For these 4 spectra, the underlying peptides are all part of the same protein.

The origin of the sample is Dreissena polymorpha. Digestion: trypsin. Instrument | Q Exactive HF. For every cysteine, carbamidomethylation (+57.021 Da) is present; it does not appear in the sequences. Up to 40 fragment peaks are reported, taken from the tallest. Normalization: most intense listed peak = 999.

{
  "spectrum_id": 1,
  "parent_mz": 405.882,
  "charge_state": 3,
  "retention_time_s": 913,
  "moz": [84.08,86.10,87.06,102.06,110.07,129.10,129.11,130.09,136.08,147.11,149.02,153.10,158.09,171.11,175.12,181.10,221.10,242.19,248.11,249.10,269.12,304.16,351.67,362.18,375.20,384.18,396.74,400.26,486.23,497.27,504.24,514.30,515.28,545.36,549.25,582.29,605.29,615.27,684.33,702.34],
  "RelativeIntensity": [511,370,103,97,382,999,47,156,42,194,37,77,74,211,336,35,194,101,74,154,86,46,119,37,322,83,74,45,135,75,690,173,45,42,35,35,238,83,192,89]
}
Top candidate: LKASNPTEAER
Estimated confidence: 0.98
Labelled peaks: immonium K-NH3 = 84.08; immonium L/I = 86.10; immonium N = 87.06; immonium E = 102.06; immonium R = 129.11; y1-NH3+ = 158.09; y1+ = 175.12; b2+ = 242.19; y2+ = 304.16; y6++ = 351.67; y3+ = 375.20; b4+ = 400.26; y4-H2O+ = 486.23; b5-NH3+ = 497.27; y4+ = 504.24; b5+ = 514.30; y5+ = 605.29; y6-H2O+ = 684.33; y6+ = 702.34

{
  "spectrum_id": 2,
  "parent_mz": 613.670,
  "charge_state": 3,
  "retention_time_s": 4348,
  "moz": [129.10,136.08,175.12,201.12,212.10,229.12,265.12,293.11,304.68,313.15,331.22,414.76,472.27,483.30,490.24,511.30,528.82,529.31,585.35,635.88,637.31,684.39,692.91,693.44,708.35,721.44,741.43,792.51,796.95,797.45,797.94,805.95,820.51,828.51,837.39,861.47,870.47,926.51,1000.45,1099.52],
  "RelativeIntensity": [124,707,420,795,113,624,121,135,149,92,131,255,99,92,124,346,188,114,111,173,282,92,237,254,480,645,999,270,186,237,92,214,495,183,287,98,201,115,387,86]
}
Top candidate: VEEPNTLIDLALAERR
Estimated confidence: 0.99
Labelled peaks: y1+ = 175.12; a2+ = 201.12; PN internal = 212.10; b2+ = 229.12; PNT internal = 313.15; y2+ = 331.22; y7++ = 414.76; y8++ = 472.27; y9++ = 528.82; y10++ = 585.35; y11++ = 635.88; y12-NH3++ = 684.39; y12++ = 692.91; y13++ = 741.43; y14-H2O++ = 796.95; y14-NH3++ = 797.45; y14++ = 805.95; y7+ = 828.51; y15-H2O++ = 861.47; y15++ = 870.47; y8-NH3+ = 926.51

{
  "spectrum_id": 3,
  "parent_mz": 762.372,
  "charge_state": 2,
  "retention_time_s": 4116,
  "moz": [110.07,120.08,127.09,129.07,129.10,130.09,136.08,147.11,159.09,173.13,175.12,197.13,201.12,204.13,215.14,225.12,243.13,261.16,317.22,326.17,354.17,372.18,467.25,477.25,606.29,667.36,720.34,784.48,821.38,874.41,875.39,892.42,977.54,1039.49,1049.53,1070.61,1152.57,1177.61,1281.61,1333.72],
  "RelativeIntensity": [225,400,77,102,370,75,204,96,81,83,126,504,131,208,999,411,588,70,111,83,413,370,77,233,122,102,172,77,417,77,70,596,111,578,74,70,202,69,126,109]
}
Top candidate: EIELFATNECLGK
Estimated confidence: 0.99
Labelled peaks: immonium F = 120.08; y1-H2O+ = 129.10; y1-NH3+ = 130.09; y1+ = 147.11; y2+ = 204.13; a2+ = 215.14; b2-H2O+ = 225.12; b2+ = 243.13; LF internal = 261.16; y3+ = 317.22; b3-H2O+ = 354.17; b3+ = 372.18; b4-H2O+ = 467.25; y4+ = 477.25; y5+ = 606.29; y6+ = 720.34; y7+ = 821.38; y8-H2O+ = 874.41; y8-NH3+ = 875.39; y8+ = 892.42; y9+ = 1039.49; y10+ = 1152.57; y11+ = 1281.61

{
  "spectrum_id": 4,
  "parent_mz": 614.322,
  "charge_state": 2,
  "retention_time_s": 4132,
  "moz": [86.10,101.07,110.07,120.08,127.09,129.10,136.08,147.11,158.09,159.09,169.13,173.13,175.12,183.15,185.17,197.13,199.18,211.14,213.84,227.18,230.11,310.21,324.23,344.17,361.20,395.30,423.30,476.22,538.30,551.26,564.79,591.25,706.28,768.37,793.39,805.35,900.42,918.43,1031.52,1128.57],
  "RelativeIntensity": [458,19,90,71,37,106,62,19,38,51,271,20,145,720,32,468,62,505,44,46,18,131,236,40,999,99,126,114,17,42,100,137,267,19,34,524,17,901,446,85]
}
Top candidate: VPILVDDDWR
Estimated confidence: 0.99
Labelled peaks: immonium L/I = 86.10; y1-NH3+ = 158.09; immonium W = 159.09; a2+ = 169.13; y1+ = 175.12; PI-CO internal = 183.15; b2+ = 197.13; IL-CO internal = 199.18; PI internal = 211.14; IL internal = 227.18; b3+ = 310.21; PIL internal = 324.23; y2-NH3+ = 344.17; y2+ = 361.20; a4+ = 395.30; b4+ = 423.30; y3+ = 476.22; y9++ = 564.79; y4+ = 591.25; y5+ = 706.28; y6+ = 805.35; y7-H2O+ = 900.42; y7+ = 918.43; y8+ = 1031.52; y9+ = 1128.57

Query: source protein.
beta-N-acetylhexosaminidase (DPMN_001001, A0A9D4MGY9).

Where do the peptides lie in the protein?
VPILVDDDWR (70-79), EIELFATNECLGK (404-416), LKASNPTEAER (483-493), VEEPNTLIDLALAERR (819-834).

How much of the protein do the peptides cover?
5% of the protein: 50 of 995 residues.